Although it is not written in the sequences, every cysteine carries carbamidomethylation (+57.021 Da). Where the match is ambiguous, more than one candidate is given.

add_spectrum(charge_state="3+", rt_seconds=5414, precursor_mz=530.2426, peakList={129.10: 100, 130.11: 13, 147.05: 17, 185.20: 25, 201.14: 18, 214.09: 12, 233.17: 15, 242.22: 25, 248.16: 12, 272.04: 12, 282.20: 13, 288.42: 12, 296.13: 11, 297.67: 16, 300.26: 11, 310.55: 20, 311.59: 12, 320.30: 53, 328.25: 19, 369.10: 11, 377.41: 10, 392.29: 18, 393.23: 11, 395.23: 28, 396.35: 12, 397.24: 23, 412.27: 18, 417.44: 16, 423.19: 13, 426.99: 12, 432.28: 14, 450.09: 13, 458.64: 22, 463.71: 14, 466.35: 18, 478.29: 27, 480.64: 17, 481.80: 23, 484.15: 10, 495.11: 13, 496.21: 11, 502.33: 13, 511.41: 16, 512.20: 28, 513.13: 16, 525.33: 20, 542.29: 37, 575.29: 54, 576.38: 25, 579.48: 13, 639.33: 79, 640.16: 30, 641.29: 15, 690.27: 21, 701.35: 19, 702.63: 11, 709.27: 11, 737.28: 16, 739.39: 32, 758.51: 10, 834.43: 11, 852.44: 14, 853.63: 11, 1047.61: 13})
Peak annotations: y(1)-H2O+ = 129.10 | y(1)+ = 147.05 | b(2)+ = 242.22 | y(2)+ = 248.16 | y(5)++ = 320.30 | y(3)+ = 395.23 | b(8)-H3PO4++ or y(7)-NH3++ = 426.99 | b(5)-H3PO4+ or y(4)-NH3+ = 525.33 | y(4)+ = 542.29 | y(5)+ = 639.33 | y(5)+ iso1 = 640.16 | b(8)-H3PO4+ or y(7)-NH3+ = 852.44 | b(9)+ = 1047.61
Peptide: IKVDS[Phospho]PDDPFM[Oxidation]TK
Certainty: 99%
Close rivals: none
PTMs: phosphorylation on S5 and oxidation on M11 | Elemental formula: C66H106N15O26PS | Intensity explained: 34% | Backbone bonds with an ion: 6 of 12 | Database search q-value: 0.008 | Protein match: Mediator of RNA polymerase II transcription subunit 15 (GAL11, P19659) | Position in protein: 1030-1042 | Organism: Saccharomyces cerevisiae | Neutral mass: 1587.706 Da

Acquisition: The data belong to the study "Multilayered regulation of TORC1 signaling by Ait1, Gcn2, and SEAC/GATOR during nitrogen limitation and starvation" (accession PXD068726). Organism(s): Saccharomyces cerevisiae. Digestion protease: trypsin. Source instrument: Orbitrap Fusion Lumos. MS2 resolution: low (0.5 m/z tolerance).